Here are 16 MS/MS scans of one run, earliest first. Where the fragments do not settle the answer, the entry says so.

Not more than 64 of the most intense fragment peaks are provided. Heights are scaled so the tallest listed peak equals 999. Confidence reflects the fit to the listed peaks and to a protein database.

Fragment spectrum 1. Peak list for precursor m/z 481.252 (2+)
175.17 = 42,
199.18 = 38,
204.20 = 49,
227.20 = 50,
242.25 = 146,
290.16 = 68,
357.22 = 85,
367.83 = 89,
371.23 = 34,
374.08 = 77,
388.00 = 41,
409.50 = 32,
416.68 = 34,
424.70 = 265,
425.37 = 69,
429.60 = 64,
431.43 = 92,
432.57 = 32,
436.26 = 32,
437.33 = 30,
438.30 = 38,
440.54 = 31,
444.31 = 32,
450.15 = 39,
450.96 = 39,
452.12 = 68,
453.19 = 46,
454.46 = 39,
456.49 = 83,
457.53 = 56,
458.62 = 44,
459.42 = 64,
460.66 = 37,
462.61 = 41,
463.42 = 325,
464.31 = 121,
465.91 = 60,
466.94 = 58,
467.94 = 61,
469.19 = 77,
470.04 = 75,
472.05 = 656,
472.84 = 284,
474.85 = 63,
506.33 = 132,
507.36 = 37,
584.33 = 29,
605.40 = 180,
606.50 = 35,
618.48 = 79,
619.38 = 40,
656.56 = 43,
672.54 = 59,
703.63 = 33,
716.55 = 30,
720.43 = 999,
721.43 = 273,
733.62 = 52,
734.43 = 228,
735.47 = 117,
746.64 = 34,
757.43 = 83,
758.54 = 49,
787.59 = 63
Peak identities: 175.17: y(1), 242.25: b(2), 290.16: y(2), 357.22: b(3), 424.70: y(7)++, 438.30: b(4)-H2O, 456.49: b(4), 472.05: prec-H2O++, 506.33: y(4), 507.36: y(4) M+1, 605.40: y(5), 606.50: y(5) M+1, 672.54: b(6), 720.43: y(6), 721.43: y(6) M+1, 787.59: b(7)
Candidate sequences:
  LKDVSEDR (fairly confident)

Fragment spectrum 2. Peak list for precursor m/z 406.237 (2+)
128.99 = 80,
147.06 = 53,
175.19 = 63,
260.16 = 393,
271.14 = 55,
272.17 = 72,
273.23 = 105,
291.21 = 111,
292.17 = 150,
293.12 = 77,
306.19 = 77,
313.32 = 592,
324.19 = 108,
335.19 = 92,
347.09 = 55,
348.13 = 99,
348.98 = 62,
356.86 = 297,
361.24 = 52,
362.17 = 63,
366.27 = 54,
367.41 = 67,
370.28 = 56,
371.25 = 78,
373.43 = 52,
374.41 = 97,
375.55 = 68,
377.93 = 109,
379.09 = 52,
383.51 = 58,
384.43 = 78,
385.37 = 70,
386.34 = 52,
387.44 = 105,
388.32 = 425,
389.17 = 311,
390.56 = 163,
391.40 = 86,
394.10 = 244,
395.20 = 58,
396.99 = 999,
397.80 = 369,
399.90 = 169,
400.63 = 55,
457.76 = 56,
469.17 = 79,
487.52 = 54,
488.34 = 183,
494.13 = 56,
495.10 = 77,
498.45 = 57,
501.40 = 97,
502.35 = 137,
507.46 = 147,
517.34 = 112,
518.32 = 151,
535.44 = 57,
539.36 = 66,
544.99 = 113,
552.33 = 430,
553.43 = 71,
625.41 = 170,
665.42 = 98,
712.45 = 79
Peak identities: 147.06: y(1), 260.16: y(2), 306.19: b(3)-H2O, 313.32: y(5)++, 324.19: b(3), 356.86: y(6)++, 371.25: y(3)-H2O, 396.99: prec-H2O++, 488.34: y(4), 552.33: b(5), 553.43: b(5) M+1, 625.41: y(5), 665.42: b(6), 712.45: y(6)
Candidate sequences:
  VSHVEIK (fairly confident)

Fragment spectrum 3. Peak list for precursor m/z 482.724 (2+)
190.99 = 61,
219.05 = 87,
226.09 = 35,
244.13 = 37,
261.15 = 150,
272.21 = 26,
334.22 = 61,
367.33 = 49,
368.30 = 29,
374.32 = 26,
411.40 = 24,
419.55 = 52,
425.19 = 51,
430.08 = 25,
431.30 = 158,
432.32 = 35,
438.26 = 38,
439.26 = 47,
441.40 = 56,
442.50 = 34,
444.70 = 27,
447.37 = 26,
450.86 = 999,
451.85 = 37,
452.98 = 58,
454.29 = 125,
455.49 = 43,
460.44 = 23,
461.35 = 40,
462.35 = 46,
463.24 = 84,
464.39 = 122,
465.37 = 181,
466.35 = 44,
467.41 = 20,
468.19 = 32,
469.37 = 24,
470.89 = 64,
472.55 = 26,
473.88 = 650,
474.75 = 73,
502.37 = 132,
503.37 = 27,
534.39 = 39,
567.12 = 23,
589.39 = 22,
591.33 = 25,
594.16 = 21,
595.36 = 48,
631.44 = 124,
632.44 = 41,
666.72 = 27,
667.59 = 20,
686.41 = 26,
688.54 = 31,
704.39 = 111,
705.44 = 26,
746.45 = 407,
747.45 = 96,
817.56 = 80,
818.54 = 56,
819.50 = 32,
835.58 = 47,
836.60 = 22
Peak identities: 261.15: b(2), 463.24: y(4), 473.88: prec-H2O++, 502.37: b(4), 503.37: b(4) M+1, 704.39: y(6), 705.44: y(6) M+1
Candidate sequences:
  EMQINSDK (doubtful)
  AGMKEDDAK (doubtful)
The evidence is split between these peptides.

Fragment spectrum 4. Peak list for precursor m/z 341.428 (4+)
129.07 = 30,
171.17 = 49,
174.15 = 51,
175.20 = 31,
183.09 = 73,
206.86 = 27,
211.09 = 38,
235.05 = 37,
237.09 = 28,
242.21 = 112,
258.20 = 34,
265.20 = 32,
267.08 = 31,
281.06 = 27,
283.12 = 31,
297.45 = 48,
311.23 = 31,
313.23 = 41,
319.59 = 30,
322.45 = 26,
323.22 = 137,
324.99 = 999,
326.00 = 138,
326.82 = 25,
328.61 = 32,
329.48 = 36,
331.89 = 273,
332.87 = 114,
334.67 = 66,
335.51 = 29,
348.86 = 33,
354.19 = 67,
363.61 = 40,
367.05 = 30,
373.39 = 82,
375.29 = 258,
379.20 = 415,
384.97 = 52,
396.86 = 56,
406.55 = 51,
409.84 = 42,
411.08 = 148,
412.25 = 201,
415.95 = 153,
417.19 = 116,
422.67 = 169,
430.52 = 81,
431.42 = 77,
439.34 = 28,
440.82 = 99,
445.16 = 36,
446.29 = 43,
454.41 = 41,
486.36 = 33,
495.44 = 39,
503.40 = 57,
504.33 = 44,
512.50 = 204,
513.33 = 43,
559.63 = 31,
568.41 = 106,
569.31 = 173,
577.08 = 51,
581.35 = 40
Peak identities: none
Candidate sequences: no peptide assigned

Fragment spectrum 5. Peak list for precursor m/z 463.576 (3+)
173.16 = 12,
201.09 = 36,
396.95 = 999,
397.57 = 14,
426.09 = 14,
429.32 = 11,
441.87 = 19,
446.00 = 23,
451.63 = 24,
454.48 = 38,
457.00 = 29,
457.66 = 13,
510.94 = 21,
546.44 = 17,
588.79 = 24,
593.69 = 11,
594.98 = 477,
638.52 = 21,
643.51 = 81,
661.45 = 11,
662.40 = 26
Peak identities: 201.09: b(2), 396.95: y(11)+++, 446.00: y(3), 510.94: y(9)++, 594.98: y(11)++, 638.52: y(12)++
Candidate sequences:
  LSPAGTSTVERDR (fairly confident)

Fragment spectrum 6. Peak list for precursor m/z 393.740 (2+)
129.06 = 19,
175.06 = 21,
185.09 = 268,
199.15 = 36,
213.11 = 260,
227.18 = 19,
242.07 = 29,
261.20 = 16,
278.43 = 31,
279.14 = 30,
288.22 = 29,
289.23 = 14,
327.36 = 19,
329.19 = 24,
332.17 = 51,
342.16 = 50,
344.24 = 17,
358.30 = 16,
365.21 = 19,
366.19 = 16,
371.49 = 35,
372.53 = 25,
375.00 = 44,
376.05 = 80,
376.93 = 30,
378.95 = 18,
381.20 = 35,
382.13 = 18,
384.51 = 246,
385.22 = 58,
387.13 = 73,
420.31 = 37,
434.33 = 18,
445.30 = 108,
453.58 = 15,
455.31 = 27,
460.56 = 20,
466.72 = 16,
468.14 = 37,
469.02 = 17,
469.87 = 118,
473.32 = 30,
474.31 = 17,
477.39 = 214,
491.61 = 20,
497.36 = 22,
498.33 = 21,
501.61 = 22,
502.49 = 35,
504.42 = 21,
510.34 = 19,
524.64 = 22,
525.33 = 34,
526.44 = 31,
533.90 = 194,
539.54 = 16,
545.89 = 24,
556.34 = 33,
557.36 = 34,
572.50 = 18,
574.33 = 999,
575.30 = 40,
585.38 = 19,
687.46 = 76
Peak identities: 185.09: a(2), 213.11: b(2), 332.17: y(3), 342.16: b(3), 384.51: prec-H2O++, 445.30: y(4), 455.31: b(4), 556.34: y(5)-H2O, 557.36: y(5)-NH3, 574.33: y(5), 575.30: y(5) M+1, 687.46: y(6)
Candidate sequences:
  VLELANK (tentative)
  IVELAGGK (doubtful)
The evidence is split between these peptides.

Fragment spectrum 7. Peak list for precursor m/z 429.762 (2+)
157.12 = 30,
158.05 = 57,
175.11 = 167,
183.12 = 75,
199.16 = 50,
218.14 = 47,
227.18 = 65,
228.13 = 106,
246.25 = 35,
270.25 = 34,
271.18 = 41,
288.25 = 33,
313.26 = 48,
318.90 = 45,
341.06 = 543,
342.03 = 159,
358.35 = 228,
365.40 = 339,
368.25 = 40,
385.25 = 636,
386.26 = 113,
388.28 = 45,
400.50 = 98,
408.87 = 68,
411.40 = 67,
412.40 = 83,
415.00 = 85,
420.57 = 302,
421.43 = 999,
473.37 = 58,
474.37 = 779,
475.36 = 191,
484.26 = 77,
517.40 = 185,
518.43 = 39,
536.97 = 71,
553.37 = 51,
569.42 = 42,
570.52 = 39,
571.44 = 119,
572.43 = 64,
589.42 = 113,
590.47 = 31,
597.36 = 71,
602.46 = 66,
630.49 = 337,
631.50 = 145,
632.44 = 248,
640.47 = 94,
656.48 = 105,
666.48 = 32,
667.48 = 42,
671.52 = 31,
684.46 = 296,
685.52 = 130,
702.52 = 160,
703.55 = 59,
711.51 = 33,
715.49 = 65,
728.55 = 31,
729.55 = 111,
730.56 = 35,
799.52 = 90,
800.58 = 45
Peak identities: 157.12: y(1)-H2O, 175.11: y(1), 288.25: y(2), 358.35: y(3)-NH3, 368.25: b(3)-NH3, 385.25: b(3), 386.26: b(3) M+1, 420.57: prec-H2O++, 474.37: y(4), 475.36: y(4) M+1, 484.26: b(4), 553.37: b(5)-H2O, 571.44: b(5), 589.42: y(5), 590.47: y(5) M+1, 656.48: a(6), 666.48: b(6)-H2O, 667.48: b(6)-NH3, 684.46: b(6), 685.52: b(6) M+1, 702.52: y(6), 703.55: y(6) M+1
Candidate sequences:
  RIDVSLR (fairly confident)

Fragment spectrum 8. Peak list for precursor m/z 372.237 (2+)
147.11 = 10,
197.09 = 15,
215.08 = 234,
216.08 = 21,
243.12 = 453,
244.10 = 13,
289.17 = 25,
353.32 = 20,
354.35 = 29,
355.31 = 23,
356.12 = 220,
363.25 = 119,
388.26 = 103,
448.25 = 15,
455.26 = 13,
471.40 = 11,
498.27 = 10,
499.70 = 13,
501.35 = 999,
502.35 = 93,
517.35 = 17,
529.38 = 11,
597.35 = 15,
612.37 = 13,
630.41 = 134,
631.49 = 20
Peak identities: 147.11: y(1), 215.08: a(2), 243.12: b(2), 289.17: y(3), 356.12: b(3), 363.25: prec-H2O++, 388.26: y(4), 455.26: b(4), 501.35: y(5), 502.35: y(5) M+1, 597.35: b(6), 630.41: y(6), 631.49: y(6) M+1
Candidate sequences:
  LEIVAAK (fairly confident)

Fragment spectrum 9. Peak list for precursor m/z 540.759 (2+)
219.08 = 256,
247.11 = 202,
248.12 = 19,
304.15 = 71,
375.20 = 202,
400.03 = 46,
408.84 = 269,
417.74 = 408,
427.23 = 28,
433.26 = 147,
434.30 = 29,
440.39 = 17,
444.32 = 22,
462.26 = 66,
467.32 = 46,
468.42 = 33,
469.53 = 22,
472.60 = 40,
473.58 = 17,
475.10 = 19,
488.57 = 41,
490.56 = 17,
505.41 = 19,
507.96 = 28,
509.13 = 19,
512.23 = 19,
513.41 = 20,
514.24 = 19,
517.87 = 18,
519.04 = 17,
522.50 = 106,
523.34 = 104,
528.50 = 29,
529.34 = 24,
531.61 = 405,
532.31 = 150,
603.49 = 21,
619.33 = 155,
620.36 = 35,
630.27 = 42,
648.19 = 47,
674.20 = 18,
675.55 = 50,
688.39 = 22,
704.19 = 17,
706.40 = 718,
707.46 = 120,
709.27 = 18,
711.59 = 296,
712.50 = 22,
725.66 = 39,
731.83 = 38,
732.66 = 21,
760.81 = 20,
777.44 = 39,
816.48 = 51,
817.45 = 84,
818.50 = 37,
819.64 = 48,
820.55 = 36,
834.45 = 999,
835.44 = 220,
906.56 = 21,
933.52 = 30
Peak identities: 219.08: a(2), 247.11: b(2), 304.15: y(2), 375.20: y(3), 408.84: y(7)-H2O++, 417.74: y(7)++, 444.32: y(4)-H2O, 462.26: y(4), 531.61: prec-H2O++, 619.33: b(5), 620.36: b(5) M+1, 688.39: b(6)-H2O, 706.40: b(6), 707.46: b(6) M+1, 777.44: b(7), 816.48: y(7)-H2O, 817.45: y(7)-NH3, 818.50: y(7)-NH3 M+1, 834.45: y(7), 835.44: y(7) M+1, 906.56: b(8)
Candidate sequences:
  VM[+15.9949]SERSAER (leaning)

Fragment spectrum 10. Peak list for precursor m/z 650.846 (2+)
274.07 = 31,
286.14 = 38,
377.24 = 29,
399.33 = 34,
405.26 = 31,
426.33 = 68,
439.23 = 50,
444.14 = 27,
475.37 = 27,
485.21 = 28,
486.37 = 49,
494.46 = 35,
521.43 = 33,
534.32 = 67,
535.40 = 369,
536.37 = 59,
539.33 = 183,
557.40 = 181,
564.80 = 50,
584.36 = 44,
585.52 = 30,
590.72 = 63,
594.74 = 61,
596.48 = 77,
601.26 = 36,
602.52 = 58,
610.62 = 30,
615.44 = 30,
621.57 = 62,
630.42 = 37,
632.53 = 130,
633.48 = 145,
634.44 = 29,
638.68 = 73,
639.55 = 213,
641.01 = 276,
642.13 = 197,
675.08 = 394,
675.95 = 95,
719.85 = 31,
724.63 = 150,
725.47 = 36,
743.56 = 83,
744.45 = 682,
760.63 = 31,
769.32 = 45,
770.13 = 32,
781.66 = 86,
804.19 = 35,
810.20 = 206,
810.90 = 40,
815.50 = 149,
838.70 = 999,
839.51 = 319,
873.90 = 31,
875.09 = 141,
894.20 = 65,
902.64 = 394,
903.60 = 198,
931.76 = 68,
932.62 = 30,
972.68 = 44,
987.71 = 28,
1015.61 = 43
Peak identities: 286.14: b(3), 399.33: b(4), 475.37: y(4), 486.37: b(5), 539.33: b(6)-H2O, 557.40: b(6), 630.42: y(6)-NH3, 744.45: y(7), 815.50: y(8), 902.64: y(9), 903.60: y(9) M+1, 1015.61: y(10)
Candidate sequences:
  TALLSAPGDAQTR (fairly confident)

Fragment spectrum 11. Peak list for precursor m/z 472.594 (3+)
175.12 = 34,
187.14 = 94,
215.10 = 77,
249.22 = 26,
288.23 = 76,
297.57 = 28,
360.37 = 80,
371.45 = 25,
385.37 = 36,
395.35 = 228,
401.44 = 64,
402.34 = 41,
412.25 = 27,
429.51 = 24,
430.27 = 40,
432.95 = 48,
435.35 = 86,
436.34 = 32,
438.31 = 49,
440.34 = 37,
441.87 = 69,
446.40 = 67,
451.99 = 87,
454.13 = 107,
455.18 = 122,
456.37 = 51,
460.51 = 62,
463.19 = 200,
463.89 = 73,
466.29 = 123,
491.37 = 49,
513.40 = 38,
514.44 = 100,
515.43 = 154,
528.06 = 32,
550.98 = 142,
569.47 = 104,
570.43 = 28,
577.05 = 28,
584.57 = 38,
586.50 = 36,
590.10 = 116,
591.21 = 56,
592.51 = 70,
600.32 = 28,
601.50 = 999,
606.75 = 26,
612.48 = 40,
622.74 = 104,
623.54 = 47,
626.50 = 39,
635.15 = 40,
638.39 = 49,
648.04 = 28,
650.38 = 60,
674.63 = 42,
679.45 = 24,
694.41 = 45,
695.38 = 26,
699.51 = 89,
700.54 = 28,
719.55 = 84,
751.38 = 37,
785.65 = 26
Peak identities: 187.14: a(2), 215.10: b(2), 360.37: y(6)++, 550.98: y(9)++, 601.50: y(10)++, 719.55: y(6)
Candidate sequences:
  TLTAFYPPHIQK (fairly confident)

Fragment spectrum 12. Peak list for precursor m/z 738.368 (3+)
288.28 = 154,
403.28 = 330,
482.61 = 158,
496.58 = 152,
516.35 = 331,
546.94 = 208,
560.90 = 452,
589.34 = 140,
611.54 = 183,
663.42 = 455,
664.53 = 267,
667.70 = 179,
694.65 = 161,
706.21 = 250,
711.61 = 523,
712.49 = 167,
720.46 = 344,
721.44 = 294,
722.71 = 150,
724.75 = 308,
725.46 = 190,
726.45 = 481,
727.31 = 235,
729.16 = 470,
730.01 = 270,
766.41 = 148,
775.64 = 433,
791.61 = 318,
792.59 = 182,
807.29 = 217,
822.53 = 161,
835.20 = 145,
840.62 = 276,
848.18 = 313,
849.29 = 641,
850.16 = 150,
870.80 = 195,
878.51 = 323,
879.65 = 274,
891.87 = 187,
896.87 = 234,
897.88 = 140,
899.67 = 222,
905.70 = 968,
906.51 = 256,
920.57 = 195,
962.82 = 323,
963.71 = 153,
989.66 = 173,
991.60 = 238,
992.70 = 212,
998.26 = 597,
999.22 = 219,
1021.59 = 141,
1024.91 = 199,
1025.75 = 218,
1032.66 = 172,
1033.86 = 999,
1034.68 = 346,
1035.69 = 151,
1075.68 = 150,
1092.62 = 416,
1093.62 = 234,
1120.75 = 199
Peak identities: 403.28: y(3), 482.61: b(9)++, 516.35: y(4), 560.90: y(9)++, 611.54: b(11)++, 720.46: b(13)++, 849.29: b(15)++, 905.70: b(16)++, 998.26: y(17)++, 1033.86: b(18)++, 1120.75: y(9)
Candidate sequences:
  SMINKGVSFEQM[+15.9949]AEELQKK (leaning)

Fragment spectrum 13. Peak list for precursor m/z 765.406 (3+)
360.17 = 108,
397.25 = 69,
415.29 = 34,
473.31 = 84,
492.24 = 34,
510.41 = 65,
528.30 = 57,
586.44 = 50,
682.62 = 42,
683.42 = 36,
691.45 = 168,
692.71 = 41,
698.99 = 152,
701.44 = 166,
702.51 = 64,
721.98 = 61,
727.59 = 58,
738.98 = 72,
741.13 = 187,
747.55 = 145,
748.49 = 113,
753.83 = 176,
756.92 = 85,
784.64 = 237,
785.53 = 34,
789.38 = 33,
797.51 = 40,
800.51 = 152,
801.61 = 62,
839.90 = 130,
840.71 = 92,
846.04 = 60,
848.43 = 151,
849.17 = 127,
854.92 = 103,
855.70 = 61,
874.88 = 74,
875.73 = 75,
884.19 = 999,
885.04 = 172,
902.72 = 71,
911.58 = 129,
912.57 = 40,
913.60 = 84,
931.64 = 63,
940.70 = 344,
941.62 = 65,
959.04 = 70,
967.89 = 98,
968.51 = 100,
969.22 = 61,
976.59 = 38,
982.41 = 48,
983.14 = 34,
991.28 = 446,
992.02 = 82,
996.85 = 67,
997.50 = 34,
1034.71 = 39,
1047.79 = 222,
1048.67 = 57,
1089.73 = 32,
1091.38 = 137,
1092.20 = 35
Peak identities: none
Candidate sequences: unknown

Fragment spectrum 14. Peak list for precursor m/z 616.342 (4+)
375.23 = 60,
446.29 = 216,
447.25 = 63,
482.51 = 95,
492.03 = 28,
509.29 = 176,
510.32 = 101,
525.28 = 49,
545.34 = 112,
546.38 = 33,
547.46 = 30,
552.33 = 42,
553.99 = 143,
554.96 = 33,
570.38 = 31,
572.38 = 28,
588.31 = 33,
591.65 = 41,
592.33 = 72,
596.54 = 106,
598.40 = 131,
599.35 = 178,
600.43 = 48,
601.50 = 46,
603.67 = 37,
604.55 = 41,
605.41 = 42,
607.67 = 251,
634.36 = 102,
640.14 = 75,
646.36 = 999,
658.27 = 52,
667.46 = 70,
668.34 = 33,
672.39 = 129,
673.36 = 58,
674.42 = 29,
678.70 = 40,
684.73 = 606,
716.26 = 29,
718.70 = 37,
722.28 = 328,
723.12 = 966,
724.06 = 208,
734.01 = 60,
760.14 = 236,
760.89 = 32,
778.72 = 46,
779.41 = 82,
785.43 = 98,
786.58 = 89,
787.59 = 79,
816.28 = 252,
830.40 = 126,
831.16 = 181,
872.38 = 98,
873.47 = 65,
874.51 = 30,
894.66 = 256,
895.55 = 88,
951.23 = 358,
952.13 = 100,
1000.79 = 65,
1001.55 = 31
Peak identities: 375.23: y(3), 446.29: y(4), 447.25: y(4) M+1, 482.51: y(12)+++, 509.29: b(5)-H2O, 545.34: y(5), 546.38: y(5) M+1, 646.36: y(16)+++, 672.39: b(6)-H2O, 684.73: y(17)+++, 722.28: y(18)+++, 723.12: y(12)++, 760.14: y(19)+++, 785.43: b(7)-H2O, 830.40: y(14)++, 872.38: b(8)-H2O
Candidate sequences:
  QGILDYISKPFRQEELVATVR (confident)

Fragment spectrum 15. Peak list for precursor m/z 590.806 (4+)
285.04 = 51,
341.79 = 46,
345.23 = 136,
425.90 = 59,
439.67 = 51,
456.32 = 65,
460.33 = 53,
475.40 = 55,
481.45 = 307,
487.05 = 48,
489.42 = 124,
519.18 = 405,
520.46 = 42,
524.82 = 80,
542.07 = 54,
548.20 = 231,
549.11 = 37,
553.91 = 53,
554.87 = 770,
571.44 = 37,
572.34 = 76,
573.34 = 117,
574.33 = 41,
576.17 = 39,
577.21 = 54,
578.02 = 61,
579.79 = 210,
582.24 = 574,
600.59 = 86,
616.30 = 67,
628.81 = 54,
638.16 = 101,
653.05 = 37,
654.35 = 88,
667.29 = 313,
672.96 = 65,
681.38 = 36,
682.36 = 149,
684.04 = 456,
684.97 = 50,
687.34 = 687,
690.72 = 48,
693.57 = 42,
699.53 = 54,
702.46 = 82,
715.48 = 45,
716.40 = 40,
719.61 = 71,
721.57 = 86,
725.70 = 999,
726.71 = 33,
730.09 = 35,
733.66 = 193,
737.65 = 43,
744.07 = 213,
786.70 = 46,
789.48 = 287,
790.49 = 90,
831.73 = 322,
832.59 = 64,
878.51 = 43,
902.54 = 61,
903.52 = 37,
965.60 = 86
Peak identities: 345.23: y(3), 460.33: y(4), 489.42: y(13)+++, 554.87: y(15)+++, 572.34: y(5)-NH3, 600.59: y(16)+++, 638.16: y(17)+++, 684.04: y(12)++, 687.34: y(18)+++, 702.46: y(6), 725.70: y(19)+++, 730.09: b(12)++, 733.66: y(13)++, 786.70: b(13)++, 789.48: y(7), 790.49: y(7) M+1, 831.73: y(15)++, 902.54: y(8), 903.52: y(8) M+1
Candidate sequences:
  WDFLHPVVPTEHLSIEDLGR (confident)

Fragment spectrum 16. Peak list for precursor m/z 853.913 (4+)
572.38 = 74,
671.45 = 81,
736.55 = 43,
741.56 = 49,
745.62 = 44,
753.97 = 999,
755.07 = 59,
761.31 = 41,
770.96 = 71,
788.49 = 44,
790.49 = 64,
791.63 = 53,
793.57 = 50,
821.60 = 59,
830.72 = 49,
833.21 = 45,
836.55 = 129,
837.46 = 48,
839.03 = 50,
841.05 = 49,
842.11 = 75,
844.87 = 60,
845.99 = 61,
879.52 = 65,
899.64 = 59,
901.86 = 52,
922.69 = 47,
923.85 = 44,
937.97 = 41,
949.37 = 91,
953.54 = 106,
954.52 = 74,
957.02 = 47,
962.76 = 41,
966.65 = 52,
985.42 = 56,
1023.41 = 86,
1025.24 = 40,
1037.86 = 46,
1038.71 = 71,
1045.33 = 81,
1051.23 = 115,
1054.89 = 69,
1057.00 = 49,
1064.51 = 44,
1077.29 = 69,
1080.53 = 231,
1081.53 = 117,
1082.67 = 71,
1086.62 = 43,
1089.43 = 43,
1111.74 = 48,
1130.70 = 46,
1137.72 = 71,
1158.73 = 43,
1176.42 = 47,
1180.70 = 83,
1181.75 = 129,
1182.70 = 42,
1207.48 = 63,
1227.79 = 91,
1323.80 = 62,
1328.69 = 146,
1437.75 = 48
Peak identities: none
Candidate sequences: not identified

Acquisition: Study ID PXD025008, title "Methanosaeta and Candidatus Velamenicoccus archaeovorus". Metaproteomics of a methanogenic limonene-degrading enrichment culture containing Methanosaeta and the Omnitrophica (OP3) epibiont Candidatus Velamenicoccus archaeovorus, to study its predatory metabolism. Two replicate cultures were split by differential centrifugation into three cell fractions (10kS cells, 100S aggregates, 100S cells), each separated by SDS-PAGE into 10 gel slices. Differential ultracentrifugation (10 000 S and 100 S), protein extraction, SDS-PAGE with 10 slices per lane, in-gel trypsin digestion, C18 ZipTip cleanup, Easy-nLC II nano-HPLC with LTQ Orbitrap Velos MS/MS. The protease used was trypsin. The instrument was LTQ Orbitrap Velos, and the fragmentation method was CID. MS2 resolution: low (0.5 m/z tolerance).